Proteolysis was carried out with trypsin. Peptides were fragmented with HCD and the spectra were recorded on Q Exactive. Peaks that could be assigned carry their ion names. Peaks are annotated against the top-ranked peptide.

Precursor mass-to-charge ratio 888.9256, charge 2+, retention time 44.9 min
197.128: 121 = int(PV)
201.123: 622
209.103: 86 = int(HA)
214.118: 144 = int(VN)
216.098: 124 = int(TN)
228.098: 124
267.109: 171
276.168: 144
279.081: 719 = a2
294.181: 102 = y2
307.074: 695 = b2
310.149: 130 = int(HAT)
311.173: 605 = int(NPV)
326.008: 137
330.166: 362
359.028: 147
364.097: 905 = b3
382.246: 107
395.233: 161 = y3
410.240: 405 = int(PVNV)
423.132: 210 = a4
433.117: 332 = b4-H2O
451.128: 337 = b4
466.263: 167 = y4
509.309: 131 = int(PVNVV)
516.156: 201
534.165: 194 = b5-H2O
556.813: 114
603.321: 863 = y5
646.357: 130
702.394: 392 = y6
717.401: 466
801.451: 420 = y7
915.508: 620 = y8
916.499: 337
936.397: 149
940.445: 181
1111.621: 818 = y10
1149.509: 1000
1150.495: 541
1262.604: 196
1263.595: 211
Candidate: C(pyrocam)YGSTNPVNVVHATFK
Certainty: 75%